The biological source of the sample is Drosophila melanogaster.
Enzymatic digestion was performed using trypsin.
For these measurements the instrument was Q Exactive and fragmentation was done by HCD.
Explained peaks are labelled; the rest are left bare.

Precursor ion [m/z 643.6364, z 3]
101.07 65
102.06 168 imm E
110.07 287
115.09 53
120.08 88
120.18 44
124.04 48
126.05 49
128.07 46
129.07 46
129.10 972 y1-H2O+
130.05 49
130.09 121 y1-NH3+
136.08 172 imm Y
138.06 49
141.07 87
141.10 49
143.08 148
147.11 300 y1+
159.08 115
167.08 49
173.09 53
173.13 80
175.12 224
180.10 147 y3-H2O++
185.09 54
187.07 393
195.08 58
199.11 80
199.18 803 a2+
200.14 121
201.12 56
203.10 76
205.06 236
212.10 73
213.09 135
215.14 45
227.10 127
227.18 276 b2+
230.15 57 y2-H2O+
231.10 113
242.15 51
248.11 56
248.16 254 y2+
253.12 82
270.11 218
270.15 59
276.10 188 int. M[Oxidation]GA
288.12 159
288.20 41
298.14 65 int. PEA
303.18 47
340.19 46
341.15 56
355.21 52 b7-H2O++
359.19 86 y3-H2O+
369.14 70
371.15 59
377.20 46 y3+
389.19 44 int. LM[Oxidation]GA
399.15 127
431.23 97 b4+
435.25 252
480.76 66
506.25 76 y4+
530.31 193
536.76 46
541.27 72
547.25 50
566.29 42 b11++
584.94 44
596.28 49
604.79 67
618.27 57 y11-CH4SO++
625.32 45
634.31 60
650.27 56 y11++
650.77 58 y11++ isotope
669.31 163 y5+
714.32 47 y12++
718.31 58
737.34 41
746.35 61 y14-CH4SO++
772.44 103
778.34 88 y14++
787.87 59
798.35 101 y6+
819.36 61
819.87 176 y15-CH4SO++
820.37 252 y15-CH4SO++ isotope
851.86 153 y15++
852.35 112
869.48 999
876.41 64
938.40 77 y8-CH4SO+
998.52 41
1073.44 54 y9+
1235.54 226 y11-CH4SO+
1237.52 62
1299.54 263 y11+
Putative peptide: LLM[Oxidation]GAKPEAGM[Oxidation]EYEETK (firm, 99%)
Mass error: -1.7 ppm
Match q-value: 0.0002
Neutral mass: 1927.887 Da
Residues the ladder does not order: P7-E8, A9-M11